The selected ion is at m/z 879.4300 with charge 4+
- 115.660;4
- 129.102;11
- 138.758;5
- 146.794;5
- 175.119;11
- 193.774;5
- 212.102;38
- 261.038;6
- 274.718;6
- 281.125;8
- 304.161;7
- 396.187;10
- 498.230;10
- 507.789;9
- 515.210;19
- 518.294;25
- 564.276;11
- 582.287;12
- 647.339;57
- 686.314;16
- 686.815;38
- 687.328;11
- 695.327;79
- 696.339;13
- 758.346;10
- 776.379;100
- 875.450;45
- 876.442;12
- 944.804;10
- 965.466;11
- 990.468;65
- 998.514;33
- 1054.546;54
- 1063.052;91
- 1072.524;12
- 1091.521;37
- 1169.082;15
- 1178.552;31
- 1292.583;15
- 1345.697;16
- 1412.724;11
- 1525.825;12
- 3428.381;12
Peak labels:
mz,ion
175.119,y1 +R
304.161,y2 +E
518.294,y4 +TL
647.339,y5 +E
776.379,y6 +E
875.450,y7 +V
990.468,y8 +D
1091.521,y9 +T
1178.552,y10 +S
1292.583,y11 +N
695.327,y12++ +P
1072.524,y28+++
1169.082,b21++
686.815,y12-NH3++
396.187,b4-H2O
582.287,b6-H2O
212.102,int PN
515.210,int PNSTD
Peptide call: EGLNSVIKPTQ[Deamidated]YKPVPDEEPNSTDVEETLER
Posterior probability: 50%
Also possible: EGLNSVIKPTQYKPVPDEEPNSTDVEETLER with an M+1 precursor (confidence 30%); EGLNSVIKPTQYKPVPDEEPN[Deamidated]STDVEETLER (confidence 5%)
Neutral mass: 3513.691 Da

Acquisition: The sample was obtained from Homo sapiens. Proteins were digested with trypsin. Method used for fragmentation: HCD.